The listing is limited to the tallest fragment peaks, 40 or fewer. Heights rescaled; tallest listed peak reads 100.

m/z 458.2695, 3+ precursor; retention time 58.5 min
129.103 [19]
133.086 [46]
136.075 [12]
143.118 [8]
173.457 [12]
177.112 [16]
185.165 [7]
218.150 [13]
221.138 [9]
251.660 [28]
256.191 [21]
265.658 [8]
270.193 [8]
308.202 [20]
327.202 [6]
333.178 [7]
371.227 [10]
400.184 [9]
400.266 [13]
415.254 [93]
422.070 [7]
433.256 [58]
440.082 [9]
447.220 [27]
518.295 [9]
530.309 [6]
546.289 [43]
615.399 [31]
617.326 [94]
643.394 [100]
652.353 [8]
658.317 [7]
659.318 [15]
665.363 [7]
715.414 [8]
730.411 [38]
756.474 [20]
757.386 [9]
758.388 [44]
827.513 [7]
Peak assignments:
y1-H2O 129.103
imm. Y 136.075
y2 218.150
b4²⁺ 265.658
b2 270.193
y3 333.178
internal AVND 400.184
b3 433.256
y4 447.220
b4 530.309
y5 546.289
a5 615.399
y6 617.326
b5 643.394
y7 730.411
b6 756.474
b7 827.513
Interpretation: LRYPIIAVNDAK
Est. probability: 99%
Chemical formula: C63H105N17O17
Theoretical neutral mass: 1371.7874 Da
Mass error: -0.6 ppm
Cleavages seen: 9 of 11
Taxon: Dehalococcoides mccartyi
Measured neutral mass: 1371.787 Da

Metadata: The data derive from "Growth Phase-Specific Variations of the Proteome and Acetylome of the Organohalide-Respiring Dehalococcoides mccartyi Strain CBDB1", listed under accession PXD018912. The sample material stems from Dehalococcoides mccartyi CBDB1. Experimental condition: strain: CBDB1; material: cells; medium: carbonate-buffered synthetic medium with acetate, hydrogen and 1,2,3-trichlorobenzene. The peptides come from proteins digested with trypsin.